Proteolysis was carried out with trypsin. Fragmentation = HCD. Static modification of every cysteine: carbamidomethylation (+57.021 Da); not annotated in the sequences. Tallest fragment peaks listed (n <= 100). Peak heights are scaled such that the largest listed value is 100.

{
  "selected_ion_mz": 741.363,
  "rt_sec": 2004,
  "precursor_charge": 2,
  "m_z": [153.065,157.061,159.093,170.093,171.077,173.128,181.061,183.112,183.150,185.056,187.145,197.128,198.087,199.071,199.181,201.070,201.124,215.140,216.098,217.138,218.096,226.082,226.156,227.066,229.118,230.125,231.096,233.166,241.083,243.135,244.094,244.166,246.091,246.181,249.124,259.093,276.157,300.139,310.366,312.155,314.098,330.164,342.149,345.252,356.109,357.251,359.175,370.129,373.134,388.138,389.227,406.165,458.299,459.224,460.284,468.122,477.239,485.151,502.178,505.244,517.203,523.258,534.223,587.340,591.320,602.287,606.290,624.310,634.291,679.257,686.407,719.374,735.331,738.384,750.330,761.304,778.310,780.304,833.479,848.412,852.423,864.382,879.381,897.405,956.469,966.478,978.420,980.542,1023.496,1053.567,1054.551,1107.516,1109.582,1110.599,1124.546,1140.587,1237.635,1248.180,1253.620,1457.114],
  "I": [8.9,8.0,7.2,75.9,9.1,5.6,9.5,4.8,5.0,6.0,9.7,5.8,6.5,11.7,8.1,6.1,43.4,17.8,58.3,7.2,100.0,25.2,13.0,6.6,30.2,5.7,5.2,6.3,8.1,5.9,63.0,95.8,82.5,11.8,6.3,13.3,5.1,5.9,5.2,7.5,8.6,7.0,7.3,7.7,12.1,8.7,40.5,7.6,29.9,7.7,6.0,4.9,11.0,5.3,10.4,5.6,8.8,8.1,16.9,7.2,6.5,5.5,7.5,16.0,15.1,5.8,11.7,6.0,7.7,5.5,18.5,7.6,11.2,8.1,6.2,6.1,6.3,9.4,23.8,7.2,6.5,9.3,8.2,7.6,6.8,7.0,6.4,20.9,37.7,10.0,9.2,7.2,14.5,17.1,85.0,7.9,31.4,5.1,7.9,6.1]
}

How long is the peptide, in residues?
Length: 12 residues.

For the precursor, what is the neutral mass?
It comes to 1480.711 Da, via (m/z − 1.00728) × 2.

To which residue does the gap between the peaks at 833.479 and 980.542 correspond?
The distance between the peaks is 147.063, which fits the residue mass of phenylalanine (F), 147.068.

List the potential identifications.
NEEEFFVETIPK, secure

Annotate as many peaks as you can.
m/z 244.166: y2
m/z 357.251: y3
m/z 458.299: y4
m/z 587.340: y5
m/z 686.407: y6
m/z 833.479: y7
m/z 980.542: y8
m/z 1109.582: y9
m/z 244.094: b2
m/z 373.134: b3
m/z 502.178: b4
m/z 226.156: y2-18
m/z 226.082: b2-18
m/z 227.066: b2-17
m/z 356.109: b3-17
m/z 485.151: b4-17
m/z 778.310: b6-18
m/z 216.098: a2
m/z 312.155: int VET-18
m/z 330.164: int VET
m/z 388.138: int EEE
m/z 523.258: int EFFV

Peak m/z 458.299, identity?
The ion y4 gives the peak at m/z 458.299; it corresponds to the last 4 residues (TIPK), charge 1+.

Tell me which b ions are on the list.
b2, b3 and b4.

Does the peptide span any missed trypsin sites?
The peptide contains none.